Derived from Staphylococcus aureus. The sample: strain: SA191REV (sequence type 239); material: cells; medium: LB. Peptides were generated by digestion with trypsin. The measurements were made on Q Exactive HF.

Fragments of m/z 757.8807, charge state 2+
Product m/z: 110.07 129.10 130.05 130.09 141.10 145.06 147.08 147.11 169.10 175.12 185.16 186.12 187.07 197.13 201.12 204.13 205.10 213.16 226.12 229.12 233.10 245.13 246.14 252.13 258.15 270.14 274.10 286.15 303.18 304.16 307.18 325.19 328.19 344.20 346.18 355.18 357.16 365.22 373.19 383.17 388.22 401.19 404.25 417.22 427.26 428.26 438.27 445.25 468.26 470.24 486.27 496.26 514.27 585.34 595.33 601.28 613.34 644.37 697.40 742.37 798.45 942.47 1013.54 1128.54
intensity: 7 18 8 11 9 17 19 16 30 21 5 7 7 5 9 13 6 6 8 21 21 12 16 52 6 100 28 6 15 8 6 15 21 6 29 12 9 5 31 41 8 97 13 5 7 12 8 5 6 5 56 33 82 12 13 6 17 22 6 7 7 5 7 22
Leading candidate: SGELDSQTGHVSLGK [fairly high, 90%]
Molecular formula: C62H103N19O25
Bond coverage: 8 of 14
Peptide ends: one end was not made by the enzyme
Fragment ions:
  110.07 imm(H)
  129.10 y1-H2O
  130.09 y1-NH3
  145.06 b2
  147.11 y1
  186.12 y2-H2O
  204.13 y2
  274.10 b3
  404.25 y4
  697.40 y7
  798.45 y8
  1013.54 y10